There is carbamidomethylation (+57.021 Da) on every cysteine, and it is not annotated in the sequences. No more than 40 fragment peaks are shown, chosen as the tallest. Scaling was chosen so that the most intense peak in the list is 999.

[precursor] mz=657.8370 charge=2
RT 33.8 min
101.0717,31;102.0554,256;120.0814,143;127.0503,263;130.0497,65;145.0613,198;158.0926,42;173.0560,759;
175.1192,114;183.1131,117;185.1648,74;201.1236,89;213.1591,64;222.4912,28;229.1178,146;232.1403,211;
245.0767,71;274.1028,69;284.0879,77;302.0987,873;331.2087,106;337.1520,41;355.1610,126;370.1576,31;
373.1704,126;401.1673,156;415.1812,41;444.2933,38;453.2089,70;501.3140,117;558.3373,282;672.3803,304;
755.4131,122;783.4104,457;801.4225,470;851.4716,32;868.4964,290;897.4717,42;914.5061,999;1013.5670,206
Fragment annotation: 175.1192 y1+ +R, 232.1403 y2+ +G, 331.2087 y3+ +V, 444.2933 y4+ +L, 501.3140 y5+ +G, 558.3373 y6+ +G, 672.3803 y7+ +N, 801.4225 y8+ +T[Formyl], 914.5061 y9+ +L, 1013.5670 y10+ +V, 173.0560 b2+ +GD, 302.0987 b3+ +E, 401.1673 b4+ +V, 158.0926 y1-NH3+, 783.4104 y8-H2O+, 897.4717 y9-NH3+, 284.0879 b3-H2O+, 145.0613 a2+, 274.1028 a3+, 373.1704 a4+, 185.1648 internal VL-CO, 201.1236 internal EV-CO, 213.1591 internal VL, 229.1178 internal EV, 245.0767 internal DE, 102.0554 Imm-E
Suggested sequence: GDEVLT[Formyl]NGGLVGR (0.90)
Theoretical neutral mass: 1313.6575 Da
Precursor mass error: +1.4 ppm
Bond coverage: 11 of 12
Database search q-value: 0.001
Precursor neutral mass: 1313.659 Da
Order taken from the database: G1-D2

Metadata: Protease used: trypsin. Peptide fragmentation: HCD.